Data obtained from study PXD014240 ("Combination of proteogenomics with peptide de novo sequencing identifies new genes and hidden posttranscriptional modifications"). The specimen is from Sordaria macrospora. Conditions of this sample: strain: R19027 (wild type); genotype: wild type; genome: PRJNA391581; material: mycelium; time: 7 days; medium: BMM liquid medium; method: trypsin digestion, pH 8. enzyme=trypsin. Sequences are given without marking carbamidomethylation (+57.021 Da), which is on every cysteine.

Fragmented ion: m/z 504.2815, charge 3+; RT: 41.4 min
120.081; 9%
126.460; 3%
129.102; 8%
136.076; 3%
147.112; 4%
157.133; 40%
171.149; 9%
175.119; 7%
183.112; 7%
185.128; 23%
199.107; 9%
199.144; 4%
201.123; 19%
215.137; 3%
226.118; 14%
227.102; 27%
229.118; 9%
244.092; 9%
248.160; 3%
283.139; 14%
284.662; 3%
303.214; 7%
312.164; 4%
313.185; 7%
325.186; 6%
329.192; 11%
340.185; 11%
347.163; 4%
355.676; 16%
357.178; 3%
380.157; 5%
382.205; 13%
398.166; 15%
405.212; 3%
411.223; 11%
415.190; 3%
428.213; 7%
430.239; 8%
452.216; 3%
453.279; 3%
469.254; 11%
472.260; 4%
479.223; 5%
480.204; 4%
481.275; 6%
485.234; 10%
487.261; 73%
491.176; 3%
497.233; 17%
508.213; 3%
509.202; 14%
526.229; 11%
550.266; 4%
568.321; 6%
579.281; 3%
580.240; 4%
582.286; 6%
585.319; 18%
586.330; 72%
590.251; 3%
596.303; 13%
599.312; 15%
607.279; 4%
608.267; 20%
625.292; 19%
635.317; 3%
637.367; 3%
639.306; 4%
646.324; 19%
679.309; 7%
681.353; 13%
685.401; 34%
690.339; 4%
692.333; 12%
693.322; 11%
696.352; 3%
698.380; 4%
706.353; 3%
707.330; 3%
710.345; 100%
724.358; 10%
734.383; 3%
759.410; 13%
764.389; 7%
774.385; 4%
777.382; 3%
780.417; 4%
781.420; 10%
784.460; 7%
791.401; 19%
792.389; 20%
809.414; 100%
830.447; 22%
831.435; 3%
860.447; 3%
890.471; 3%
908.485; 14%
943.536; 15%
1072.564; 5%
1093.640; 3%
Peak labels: 147.112 y1 +K; 303.214 y2 +R; 646.324 y5 +NND; 759.410 y6 +I; 830.447 y7 +A; 943.536 y8 +I; 1072.564 y9 +E; 585.319 y10^2 +P; 229.118 b2 +EV; 129.102 y1-H2O; 201.123 a2
Top hit: EVLPEIAINNDRK
Match confidence: 0.90
Alternatives: nothing close
Formula: C65H111N19O22
Precursor error: +5.0 ppm
Explained intensity: 12%
Bonds covered: 9 of 12
Source protein: Calcineurin-like phosphoesterase domain-containing protein (SMACR_01344, A0A8S8ZXE6)
Protein's organism: Sordaria macrospora
Observed mass: 1509.823 Da